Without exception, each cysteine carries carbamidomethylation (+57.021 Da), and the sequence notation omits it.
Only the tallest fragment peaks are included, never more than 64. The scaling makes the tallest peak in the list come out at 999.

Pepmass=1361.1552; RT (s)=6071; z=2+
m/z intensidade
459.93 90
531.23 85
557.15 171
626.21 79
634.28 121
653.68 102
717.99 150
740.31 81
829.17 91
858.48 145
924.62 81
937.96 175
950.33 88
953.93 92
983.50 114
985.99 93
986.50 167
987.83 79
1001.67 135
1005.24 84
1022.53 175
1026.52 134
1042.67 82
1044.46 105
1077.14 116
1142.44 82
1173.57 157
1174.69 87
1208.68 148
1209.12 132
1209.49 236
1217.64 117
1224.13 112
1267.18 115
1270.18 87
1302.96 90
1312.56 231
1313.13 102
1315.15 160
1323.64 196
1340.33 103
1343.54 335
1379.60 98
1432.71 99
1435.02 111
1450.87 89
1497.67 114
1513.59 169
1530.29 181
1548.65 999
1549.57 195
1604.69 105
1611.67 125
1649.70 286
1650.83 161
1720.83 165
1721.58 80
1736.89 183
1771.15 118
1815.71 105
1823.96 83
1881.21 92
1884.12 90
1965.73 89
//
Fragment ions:
1548.65,y14
1649.70,y15
1323.64,y12
1549.57,y14 isotope
1022.53,y9
1720.83,y16
1650.83,y15 isotope
1173.57,b12
1208.68,y11
1001.67,b10
1026.52,y19++
1077.14,y20++
983.50,b10-H2O
1884.12,y17
1174.69,b12 isotope
Rank 1: LATGLLTPAYATPQDGEGGECFISPR
Reliability: high, 90%
Monoisotopic mass: 2720.3116 Da
Intensity explained: 35%
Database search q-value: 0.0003
Source protein: Ubiquitin carboxyl-terminal hydrolase (AB1Y20_001974, A0AB34J9S7)
Protein positions: 386-411
Organism: Prymnesium parvum
Order not shown by the fragments: L1-L6, P8-A9, P13-Q14, G16-E17, G18-R26

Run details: The sample was obtained from Prymnesium parvum. Conditions of this sample: strain: 12B1; material: lyophilized cell pellet; extract: tryptic peptides (urea/SDS lysate). Digestion was done with trypsin. The peptide ions were fragmented by CID; the mass spectrometer was Orbitrap Fusion. Fragment tolerance: 0.5 m/z.